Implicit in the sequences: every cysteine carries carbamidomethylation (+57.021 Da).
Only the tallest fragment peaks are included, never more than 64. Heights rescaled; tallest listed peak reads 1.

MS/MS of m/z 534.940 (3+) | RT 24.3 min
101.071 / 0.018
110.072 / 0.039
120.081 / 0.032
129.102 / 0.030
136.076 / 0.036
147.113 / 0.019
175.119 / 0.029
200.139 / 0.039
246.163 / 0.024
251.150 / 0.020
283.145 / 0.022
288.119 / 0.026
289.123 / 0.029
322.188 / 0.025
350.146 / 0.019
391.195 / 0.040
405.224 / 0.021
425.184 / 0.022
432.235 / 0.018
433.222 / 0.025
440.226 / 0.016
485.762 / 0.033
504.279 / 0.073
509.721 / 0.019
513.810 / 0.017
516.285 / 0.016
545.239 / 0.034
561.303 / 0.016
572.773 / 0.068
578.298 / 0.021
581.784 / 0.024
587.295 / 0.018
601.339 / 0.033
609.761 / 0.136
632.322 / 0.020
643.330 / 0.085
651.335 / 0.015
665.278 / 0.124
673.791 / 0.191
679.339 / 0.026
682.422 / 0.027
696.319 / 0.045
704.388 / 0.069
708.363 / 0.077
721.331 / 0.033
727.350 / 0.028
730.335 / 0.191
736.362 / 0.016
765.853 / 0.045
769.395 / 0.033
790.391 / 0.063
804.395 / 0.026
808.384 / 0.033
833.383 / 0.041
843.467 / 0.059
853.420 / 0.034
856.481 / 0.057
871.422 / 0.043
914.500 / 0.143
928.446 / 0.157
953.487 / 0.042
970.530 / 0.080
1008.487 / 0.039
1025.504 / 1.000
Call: GAQAIHPGYGFLSER
Estimated probability: 99%
Mods: none
Elemental formula: C72H107N21O21
Matched intensity: 46%
Bonds covered: 9 of 14
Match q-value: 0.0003
From protein: Biotin carboxylase (PPAR00522_LOCUS12095, A0A7S0YER7)
Location: 114-128
Residues the ladder does not order: G1-I5, S13-E14
Peak identities: 101.07 -> a2, 110.07 -> Imm-H, 120.08 -> Imm-F, 136.08 -> Imm-Y, 175.12 -> y1, 251.15 -> int IH, 322.19 -> int AIH, 391.20 -> y3, 405.22 -> int IHPG, 504.28 -> y4, 572.77 -> y10-H2O++, 578.30 -> b6, 581.78 -> y10++, 651.34 -> y5, 708.36 -> y6, 853.42 -> y7-H2O, 871.42 -> y7, 928.45 -> y8, 1008.49 -> y9-NH3, 1025.50 -> y9

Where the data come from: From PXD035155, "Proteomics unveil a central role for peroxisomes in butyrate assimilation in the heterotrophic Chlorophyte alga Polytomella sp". The sample derives from Polytomella sp. SAG 198.80. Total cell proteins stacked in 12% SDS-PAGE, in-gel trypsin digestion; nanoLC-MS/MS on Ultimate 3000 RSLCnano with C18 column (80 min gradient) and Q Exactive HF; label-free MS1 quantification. Experimental condition: strain: SAG 198.80; material: cells; medium: HBP medium with butyrate (1 gC/L); time: exponential growth phase. Enzyme: trypsin. The data come from Q Exactive HF.